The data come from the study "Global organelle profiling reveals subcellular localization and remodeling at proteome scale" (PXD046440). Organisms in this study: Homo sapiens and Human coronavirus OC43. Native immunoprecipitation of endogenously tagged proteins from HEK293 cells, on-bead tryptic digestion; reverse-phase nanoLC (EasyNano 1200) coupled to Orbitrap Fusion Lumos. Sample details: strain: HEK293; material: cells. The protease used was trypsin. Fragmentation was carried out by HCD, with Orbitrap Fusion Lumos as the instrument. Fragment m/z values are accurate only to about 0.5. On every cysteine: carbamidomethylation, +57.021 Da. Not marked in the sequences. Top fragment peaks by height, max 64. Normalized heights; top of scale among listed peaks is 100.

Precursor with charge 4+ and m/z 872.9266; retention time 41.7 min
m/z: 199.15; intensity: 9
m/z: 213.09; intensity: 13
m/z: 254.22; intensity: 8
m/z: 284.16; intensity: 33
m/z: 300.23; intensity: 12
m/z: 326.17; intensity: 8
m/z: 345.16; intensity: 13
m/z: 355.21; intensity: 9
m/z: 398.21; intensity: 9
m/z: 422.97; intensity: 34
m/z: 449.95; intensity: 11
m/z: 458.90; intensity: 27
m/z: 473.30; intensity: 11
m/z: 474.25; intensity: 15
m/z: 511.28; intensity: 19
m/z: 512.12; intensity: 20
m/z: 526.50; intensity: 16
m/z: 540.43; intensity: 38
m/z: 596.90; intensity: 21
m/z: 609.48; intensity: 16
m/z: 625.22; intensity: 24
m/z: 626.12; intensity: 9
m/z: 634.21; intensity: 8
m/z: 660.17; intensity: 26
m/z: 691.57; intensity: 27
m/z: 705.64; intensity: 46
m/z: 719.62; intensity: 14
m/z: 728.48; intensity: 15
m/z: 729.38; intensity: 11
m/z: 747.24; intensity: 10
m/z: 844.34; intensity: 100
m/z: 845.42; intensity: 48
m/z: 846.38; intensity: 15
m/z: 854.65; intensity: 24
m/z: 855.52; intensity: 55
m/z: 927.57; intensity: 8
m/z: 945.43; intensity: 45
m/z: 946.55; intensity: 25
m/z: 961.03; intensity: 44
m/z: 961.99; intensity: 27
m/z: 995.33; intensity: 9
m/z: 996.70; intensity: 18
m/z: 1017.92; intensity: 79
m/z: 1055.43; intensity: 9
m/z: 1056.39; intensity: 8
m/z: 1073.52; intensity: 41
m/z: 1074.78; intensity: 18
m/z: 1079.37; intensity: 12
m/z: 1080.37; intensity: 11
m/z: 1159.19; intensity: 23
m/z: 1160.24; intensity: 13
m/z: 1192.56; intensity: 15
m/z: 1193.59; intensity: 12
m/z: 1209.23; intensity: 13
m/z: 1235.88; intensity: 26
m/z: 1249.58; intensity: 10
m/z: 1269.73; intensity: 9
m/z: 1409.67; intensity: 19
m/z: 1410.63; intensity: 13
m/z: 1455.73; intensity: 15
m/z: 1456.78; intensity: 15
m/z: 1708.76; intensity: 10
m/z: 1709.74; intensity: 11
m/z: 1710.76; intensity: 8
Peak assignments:
y3	345.16
y8++ or b8++	422.97
b9++	458.90
y9++	473.30
y4	474.25
b10++	540.43
b12++	625.22
y14++	728.48
y7	747.24
y8	844.34
b16++	854.65
y9-H2O	927.57
y9	945.43
y9 iso1	946.55
b18++	961.03
b19++	1017.92
y10-H2O	1055.43
y10	1073.52
b10 or y31+++	1079.37
b22++	1159.19
b11	1192.56
b11 iso1	1193.59
b12	1249.58
b13	1409.67
b13 iso1	1410.63
y14	1455.73
y14 iso1	1456.78
b16	1708.76
b16 iso1	1709.74
Leading candidate: RPPGVHNSAYIGCPSDPDLPADVQTPSSVELGR
Reliability: 0.99
PTMs: only the fixed ones | Chemical formula: C149H234N44O51S | Mass error: -0.5 ppm | Cleavages seen: 15 of 32 | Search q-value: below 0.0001 | Species: Homo sapiens | Residues whose order the peaks leave open: R1-A9, P14-D16, P17-D18, P20-D22, S27-V29, L31-R33